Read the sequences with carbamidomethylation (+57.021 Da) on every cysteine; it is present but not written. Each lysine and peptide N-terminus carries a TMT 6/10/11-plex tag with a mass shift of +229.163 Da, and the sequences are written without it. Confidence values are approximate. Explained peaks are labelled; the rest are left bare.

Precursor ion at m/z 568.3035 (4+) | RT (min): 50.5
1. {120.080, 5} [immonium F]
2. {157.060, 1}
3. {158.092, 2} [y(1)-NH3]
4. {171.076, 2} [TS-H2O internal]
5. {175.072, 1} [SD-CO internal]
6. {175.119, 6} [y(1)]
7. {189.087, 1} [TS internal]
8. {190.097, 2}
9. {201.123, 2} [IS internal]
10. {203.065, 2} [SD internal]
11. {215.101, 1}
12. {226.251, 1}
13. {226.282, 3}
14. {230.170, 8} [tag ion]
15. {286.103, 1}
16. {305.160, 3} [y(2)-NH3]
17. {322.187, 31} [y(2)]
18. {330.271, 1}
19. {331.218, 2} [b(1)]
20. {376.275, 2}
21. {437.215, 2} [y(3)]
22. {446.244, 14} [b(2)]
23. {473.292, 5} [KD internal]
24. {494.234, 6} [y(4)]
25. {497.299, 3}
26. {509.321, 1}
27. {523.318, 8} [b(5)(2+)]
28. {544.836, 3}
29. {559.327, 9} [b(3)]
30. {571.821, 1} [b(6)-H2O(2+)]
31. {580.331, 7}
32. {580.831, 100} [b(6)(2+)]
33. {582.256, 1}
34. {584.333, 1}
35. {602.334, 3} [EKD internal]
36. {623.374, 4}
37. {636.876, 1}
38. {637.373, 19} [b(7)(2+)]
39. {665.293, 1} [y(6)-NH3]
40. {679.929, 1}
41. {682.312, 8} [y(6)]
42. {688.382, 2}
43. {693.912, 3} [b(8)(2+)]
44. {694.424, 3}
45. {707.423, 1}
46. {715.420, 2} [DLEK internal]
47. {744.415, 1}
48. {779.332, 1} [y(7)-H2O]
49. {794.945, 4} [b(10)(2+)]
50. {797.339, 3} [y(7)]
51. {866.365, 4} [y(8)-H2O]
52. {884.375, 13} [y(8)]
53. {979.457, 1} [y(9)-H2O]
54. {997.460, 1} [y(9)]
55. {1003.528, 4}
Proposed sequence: TDLEKDIISDTSGDFR
Reliability: very high, 99%
Formula: C92[13C]8H162N22[15N]2O35; Theoretical neutral mass: 2269.1844 Da; Mass error: +0.2 ppm; Explained intensity: 86%

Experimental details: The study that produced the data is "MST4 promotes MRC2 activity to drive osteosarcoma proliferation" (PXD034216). Sample origin: Homo sapiens. The proteins were cleaved with trypsin. MS/MS on Orbitrap Fusion, fragmentation by HCD.